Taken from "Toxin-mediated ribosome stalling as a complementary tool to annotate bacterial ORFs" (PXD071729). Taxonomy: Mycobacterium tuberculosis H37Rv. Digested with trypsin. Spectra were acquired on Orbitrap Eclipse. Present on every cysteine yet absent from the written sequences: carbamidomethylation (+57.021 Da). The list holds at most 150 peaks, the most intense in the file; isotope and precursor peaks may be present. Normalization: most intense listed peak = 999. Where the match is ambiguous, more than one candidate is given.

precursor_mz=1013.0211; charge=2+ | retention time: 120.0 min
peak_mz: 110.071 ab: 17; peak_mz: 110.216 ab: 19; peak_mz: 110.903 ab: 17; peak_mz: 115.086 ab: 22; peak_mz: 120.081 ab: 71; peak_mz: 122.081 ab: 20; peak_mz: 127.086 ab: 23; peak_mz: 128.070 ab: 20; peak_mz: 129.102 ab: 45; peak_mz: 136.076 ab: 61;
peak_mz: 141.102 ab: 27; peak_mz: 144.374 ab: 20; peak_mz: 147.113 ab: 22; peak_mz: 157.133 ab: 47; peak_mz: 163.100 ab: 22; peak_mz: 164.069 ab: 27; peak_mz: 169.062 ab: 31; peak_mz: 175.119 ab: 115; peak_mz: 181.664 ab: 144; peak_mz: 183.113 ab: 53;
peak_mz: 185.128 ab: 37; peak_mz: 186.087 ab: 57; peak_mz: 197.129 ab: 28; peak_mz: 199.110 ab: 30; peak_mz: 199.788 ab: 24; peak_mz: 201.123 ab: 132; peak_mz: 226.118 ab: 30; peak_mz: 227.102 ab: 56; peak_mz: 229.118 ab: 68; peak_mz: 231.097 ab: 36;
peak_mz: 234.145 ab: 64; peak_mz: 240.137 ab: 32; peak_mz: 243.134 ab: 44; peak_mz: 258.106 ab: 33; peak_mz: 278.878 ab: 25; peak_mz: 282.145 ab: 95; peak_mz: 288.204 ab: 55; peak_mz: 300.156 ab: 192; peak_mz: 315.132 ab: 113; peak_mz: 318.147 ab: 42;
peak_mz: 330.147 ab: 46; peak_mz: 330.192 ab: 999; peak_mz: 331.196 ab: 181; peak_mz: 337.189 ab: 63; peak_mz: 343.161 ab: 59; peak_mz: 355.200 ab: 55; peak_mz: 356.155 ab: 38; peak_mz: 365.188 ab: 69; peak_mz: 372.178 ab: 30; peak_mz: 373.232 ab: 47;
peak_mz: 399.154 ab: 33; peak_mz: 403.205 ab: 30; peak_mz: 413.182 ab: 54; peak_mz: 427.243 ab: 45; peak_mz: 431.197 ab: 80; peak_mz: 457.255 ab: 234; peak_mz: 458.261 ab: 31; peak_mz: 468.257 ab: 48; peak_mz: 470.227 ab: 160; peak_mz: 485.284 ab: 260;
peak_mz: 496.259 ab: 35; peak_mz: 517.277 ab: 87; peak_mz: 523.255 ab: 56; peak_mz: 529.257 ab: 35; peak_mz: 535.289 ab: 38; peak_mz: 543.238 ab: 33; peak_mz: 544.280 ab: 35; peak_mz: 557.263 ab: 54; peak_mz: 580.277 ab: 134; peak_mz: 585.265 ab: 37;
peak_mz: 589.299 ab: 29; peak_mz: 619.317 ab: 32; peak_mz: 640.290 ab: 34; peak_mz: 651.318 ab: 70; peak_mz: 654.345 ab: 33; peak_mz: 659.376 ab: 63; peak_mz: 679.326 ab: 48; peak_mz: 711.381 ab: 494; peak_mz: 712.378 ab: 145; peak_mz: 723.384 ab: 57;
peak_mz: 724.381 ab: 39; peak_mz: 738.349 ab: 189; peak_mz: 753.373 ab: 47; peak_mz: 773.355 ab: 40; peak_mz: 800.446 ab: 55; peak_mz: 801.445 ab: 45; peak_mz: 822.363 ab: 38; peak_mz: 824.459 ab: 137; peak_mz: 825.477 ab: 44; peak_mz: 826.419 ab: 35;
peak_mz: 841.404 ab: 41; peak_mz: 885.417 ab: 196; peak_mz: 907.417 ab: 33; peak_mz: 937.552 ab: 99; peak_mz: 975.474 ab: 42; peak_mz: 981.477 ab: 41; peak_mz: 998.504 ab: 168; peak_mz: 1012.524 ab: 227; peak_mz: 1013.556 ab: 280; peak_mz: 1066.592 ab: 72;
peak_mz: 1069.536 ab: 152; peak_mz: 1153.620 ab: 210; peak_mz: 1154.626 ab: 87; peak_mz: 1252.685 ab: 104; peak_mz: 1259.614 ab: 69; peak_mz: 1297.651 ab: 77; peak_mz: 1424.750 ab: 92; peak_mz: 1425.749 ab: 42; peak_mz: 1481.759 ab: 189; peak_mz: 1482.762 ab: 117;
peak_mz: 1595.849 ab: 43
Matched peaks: 175.119: y1, 201.123: a2, 229.118: b2, 282.145: b3-H2O, 300.156: b3, 343.161: int. LGGD, 413.182: b4-H2O, 431.197: b4, 468.257: y4-NH3, 485.284: y4, 544.280: b5, 711.381: y6, 712.378: y6 isotope, 773.355: b8, 824.459: y7, 937.552: y8, 1066.592: y9, 1153.620: y10, 1154.626: y10 isotope, 1252.685: y11, 1424.750: y13, 1425.749: y13 isotope, 1481.759: y14, 1482.762: y14 isotope
Candidate sequences:
- EVAMLGGDVSELLPEPVNR (0.99)
Mods: none | Chemical formula: C87H145N23O30S | Theoretical neutral mass: 2024.0248 Da | Cleavages seen: 13 of 18 | Source protein: Phosphopantetheine adenylyltransferase (coaD, P9WPA5) | Stretches of unproven order: E1-V2, G7-D8, P14-E15, P16-N18
Apparently also in the isolation window: GQEIEVEDAETADPSGLDIALFSAGSAMSK [z=3] - 147.113: y1, 186.087: b2, 234.145: y2, 315.132: b3, 365.188: y3, 523.255: y5, 580.277: y6, 651.318: y7, 738.349: y8, 885.417: y9, 998.504: y10, 1069.536: y11, 1297.651: y13